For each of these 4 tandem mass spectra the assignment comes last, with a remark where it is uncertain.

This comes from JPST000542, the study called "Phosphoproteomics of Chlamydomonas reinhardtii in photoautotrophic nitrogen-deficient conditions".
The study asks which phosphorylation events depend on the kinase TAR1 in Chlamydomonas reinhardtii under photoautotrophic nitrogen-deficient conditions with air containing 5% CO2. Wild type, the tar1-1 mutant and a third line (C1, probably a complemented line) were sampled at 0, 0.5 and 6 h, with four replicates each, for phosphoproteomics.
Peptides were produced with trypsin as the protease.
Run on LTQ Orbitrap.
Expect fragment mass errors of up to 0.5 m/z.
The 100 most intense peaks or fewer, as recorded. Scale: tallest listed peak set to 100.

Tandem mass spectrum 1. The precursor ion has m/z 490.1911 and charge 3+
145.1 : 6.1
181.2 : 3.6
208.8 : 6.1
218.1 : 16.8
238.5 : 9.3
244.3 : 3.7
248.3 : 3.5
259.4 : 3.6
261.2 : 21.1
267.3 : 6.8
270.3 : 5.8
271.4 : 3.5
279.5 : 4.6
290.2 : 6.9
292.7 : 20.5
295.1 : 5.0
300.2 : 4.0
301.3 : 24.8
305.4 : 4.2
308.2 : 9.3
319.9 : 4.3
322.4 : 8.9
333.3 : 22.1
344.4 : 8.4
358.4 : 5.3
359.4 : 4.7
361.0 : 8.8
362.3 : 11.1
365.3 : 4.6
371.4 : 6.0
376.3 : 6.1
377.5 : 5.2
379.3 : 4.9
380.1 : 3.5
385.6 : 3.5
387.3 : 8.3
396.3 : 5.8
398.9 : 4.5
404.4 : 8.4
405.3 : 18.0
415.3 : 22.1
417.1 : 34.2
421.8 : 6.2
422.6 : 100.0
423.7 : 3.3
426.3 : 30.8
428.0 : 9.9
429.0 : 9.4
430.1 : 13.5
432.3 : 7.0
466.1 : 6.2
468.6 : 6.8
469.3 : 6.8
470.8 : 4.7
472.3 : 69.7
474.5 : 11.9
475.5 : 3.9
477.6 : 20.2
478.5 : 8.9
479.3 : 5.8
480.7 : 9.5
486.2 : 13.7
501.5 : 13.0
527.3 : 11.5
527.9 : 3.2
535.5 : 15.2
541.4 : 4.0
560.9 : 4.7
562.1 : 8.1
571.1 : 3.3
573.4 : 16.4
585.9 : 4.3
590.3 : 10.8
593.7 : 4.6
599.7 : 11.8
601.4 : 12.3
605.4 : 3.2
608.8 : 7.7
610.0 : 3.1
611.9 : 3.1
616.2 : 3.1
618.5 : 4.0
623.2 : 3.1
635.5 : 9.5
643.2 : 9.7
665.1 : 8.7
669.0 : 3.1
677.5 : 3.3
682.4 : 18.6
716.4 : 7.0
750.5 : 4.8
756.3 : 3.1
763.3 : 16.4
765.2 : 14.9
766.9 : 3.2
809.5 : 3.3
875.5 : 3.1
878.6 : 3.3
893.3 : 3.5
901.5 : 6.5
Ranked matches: unknown

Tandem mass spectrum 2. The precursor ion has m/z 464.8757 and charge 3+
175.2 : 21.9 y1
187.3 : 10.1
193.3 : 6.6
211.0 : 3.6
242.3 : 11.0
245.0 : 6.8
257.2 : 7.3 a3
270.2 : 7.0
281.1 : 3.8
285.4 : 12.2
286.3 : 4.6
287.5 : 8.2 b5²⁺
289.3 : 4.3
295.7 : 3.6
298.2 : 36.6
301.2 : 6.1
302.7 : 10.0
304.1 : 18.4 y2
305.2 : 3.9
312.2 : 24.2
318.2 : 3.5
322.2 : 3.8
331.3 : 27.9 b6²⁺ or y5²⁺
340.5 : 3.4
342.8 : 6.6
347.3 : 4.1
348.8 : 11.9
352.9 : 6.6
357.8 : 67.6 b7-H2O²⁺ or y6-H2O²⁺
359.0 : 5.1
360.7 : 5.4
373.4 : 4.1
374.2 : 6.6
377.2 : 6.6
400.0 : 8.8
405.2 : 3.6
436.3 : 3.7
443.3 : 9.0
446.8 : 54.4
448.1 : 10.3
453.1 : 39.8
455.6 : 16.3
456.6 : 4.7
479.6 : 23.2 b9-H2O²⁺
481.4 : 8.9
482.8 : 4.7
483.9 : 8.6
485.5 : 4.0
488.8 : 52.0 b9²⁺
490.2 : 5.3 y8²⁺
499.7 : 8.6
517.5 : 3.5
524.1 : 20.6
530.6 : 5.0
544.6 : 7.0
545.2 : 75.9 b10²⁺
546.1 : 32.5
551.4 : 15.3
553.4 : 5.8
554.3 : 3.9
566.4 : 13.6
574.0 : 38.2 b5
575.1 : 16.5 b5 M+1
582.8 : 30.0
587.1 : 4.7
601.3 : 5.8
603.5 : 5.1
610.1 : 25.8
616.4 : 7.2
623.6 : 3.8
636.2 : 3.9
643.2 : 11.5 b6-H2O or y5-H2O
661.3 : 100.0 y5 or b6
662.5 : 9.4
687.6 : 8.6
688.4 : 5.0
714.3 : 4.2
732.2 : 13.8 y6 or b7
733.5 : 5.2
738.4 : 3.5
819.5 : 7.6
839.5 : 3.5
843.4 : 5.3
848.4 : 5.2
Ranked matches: {"RAGEC(cam)SADELER": "very likely"}
Residues whose order the peaks leave open: R1-E4, S6-E9

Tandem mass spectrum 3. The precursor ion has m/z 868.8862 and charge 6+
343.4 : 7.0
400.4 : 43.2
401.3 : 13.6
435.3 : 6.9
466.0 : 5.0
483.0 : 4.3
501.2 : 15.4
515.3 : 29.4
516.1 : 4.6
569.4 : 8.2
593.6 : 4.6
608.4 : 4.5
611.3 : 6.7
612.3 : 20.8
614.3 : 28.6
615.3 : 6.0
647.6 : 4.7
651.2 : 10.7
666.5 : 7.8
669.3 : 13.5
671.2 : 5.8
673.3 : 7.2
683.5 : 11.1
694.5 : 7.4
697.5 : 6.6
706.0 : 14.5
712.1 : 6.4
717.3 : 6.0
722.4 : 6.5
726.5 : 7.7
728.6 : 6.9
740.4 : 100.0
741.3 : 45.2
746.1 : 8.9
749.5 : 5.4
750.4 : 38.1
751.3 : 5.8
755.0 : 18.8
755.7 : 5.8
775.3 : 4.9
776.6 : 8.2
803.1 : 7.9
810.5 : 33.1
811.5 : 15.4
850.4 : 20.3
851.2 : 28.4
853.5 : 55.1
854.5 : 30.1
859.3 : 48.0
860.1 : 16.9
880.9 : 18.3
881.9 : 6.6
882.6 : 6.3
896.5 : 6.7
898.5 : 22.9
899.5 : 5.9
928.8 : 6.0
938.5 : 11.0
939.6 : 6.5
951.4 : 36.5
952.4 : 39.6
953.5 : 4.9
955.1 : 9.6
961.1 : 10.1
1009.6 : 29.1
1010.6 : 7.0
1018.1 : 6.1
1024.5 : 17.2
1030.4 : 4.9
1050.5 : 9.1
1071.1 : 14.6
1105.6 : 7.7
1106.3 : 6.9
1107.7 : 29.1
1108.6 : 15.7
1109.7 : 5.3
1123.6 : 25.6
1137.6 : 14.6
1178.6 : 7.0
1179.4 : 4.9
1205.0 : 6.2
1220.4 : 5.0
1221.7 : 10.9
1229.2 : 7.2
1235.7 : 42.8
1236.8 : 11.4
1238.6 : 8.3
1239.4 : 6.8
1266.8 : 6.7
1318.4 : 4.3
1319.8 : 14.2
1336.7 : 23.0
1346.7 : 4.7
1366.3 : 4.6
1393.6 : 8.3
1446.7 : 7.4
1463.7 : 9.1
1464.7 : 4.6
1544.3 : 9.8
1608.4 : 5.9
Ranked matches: unassigned

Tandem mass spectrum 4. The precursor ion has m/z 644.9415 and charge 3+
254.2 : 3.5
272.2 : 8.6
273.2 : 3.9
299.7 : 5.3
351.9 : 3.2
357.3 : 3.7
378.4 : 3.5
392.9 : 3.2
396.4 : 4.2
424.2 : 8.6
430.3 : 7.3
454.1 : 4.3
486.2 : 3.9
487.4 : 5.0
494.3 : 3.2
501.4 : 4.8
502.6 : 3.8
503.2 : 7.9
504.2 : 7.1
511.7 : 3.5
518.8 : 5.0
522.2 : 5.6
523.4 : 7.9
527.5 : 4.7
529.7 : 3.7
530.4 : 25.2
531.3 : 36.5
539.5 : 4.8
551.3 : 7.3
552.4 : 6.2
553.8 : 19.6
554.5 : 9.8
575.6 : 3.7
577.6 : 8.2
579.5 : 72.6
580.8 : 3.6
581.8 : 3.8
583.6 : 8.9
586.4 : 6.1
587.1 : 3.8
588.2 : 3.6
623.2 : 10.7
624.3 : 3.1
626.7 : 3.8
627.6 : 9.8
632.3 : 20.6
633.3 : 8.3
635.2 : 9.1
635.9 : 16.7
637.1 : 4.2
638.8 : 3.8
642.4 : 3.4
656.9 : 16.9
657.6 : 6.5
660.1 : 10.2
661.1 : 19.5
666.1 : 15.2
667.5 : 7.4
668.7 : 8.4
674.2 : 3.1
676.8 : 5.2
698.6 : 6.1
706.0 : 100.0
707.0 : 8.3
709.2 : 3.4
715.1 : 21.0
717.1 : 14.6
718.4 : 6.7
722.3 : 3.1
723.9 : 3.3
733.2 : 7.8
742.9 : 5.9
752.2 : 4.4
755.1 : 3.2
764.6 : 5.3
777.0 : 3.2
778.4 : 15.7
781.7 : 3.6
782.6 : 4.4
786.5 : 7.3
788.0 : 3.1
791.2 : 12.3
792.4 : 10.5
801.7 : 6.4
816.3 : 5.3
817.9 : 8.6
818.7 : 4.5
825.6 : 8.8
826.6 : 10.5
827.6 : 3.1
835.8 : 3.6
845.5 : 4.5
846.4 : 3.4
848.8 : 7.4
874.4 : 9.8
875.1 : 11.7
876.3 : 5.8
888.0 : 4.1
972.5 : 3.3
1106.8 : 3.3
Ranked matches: no peptide assigned